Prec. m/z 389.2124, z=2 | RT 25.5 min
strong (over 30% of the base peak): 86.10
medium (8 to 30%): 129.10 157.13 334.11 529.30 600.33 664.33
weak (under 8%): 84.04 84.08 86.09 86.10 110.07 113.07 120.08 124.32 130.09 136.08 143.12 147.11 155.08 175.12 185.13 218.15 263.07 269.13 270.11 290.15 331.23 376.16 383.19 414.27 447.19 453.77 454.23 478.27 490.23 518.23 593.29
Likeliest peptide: IADM(+15.99)LAK
Probability: 99%
Modified residues: oxidation on M4
Monoisotopic mass: 776.4102 Da
Share of listed intensity explained: 82%
Bond coverage: 6 of 6
Organism: Cupriavidus metallidurans
Residues whose order the peaks leave open: none
Fragment ions: 86.10 L/I immonium, 600.33 y6-CH4SO, 664.33 y6, 157.13 a2, 129.10 y1-H2O, 529.30 y5-CH4SO, 334.11 internal ADM(+15.99), 84.08 K-NH3 immonium, 218.15 y2, 593.29 y5, 414.27 y4-CH4SO, 147.11 y1, 263.07 internal DM(+15.99), 185.13 b2, 130.09 y1-NH3, 376.16 internal DM(+15.99)L, 478.27 y4, 331.23 y3, 447.19 b4, 383.19 b4-CH4SO

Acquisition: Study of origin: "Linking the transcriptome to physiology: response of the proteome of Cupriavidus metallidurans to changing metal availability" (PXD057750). Organism: Cupriavidus metallidurans CH34. Sample conditions: medium: Tris-buffered mineral salt medium with sodium gluconate. Digestion enzyme: trypsin. Data were collected with HCD fragmentation on Orbitrap Exploris 480.